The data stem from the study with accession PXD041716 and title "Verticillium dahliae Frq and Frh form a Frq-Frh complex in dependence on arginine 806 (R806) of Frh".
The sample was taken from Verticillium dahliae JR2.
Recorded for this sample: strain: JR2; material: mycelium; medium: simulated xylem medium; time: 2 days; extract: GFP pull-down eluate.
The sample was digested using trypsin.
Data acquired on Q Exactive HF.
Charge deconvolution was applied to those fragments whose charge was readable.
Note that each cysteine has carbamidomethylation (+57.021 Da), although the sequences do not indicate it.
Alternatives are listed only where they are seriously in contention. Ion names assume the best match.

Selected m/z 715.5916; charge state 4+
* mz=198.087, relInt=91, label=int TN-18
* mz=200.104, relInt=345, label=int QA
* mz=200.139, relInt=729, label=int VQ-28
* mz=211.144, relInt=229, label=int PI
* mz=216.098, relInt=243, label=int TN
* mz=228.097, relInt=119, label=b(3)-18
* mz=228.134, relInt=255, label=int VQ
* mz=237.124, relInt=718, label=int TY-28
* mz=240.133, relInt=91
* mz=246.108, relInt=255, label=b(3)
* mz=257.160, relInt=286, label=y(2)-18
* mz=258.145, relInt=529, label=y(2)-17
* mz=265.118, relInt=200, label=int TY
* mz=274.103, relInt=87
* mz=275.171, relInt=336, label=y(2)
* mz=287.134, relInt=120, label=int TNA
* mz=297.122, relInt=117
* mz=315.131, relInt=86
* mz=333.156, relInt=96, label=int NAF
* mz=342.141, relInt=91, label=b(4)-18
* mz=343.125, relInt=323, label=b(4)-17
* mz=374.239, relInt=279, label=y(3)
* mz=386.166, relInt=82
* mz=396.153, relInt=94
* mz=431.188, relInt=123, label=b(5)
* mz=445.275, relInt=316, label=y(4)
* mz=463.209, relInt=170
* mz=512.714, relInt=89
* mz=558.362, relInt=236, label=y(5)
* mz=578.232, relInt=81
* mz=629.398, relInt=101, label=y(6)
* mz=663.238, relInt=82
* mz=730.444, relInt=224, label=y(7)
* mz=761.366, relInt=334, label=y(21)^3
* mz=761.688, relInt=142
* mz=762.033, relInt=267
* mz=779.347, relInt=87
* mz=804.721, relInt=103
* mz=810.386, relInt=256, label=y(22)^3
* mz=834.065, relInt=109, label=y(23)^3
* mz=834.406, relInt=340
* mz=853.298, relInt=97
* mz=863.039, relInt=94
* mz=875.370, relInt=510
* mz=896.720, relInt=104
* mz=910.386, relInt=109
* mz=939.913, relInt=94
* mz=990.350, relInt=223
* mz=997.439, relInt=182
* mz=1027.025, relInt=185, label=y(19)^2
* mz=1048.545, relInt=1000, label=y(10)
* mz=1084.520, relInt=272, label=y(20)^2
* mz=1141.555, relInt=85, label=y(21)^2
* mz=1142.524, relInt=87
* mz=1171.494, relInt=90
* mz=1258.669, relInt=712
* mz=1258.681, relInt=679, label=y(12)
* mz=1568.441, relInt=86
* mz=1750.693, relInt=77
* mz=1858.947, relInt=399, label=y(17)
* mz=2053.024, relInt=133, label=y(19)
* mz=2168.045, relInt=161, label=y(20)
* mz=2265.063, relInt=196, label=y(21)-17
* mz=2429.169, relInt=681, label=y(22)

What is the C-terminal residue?
Lysine (K).

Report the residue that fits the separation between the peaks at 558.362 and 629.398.
Gap 71.036: alanine (A), residue mass 71.037.

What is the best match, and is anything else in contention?
SGTNAFNN(+0.98)GHTYQAHPISCATALAVQK
Confidence in the match: 90%
Also possible: none

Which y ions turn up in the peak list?
y2, y3, y4, y5, y6, y7, y10, y12, y17, y19, y20, y21, y22 and y23.